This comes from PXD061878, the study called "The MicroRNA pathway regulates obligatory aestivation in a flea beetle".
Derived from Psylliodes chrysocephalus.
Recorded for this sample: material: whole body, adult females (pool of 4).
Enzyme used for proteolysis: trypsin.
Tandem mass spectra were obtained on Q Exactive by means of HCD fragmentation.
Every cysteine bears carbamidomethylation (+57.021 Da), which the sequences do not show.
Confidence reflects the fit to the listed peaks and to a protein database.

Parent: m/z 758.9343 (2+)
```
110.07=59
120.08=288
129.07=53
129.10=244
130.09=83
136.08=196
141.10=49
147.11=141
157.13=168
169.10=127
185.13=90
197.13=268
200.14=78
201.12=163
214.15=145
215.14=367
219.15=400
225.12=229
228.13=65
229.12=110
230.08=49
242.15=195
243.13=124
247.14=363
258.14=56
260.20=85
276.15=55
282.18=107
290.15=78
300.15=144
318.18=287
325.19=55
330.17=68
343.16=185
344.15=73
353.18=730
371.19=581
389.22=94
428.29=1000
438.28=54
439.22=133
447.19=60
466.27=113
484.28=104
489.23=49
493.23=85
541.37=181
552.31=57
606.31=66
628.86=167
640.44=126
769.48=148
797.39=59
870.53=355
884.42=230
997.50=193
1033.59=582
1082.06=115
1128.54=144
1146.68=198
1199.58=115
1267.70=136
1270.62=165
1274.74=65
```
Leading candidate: EIQIYTEVLPAIK (firm)
Modified residues: none; Molecular formula: C71H117N15O21; Theoretical neutral mass: 1515.8548 Da; Precursor mass error: -0.5 ppm; Share of listed intensity explained: 63%; Backbone bonds with an ion: 10 of 12; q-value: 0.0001; Protein match: CHK kinase-like domain-containing protein (PSYICH_LOCUS9448, A0A9P0CYF7); Protein positions: 118-130; Precursor neutral mass: 1515.854 Da
Peak annotations: 129.10 [y1-H2O], 130.09 [y1-NH3], 136.08 [immonium Y], 141.10 [internal PA-CO], 147.11 [y1], 157.13 [internal AI-CO], 169.10 [internal PA], 185.13 [internal AI], 201.12 [internal EV-CO], 214.15 [internal IQ-CO], 215.14 [a2], 225.12 [b2-H2O], 229.12 [internal EV], 242.15 [internal IQ], 243.13 [b2], 260.20 [y2], 282.18 [internal LPA], 330.17 [internal TEV], 353.18 [b3-H2O], 371.19 [b3], 428.29 [y4], 466.27 [b4-H2O], 484.28 [b4], 493.23 [internal YTEV], 541.37 [y5], 628.86 [y11-H2O^2], 640.44 [y6], 769.48 [y7], 870.53 [y8], 1033.59 [y9], 1146.68 [y10], 1274.74 [y11]
Probable second peptide in the scan: VFAAMISNMLYEK (2+), giving 247.14 [b2], 276.15 [y2], 318.18 [b3], 389.22 [b4], 439.22 [y3], 797.39 [y6], 884.42 [y7], 997.50 [y8], 1128.54 [y9], 1199.58 [y10], 1270.62 [y11]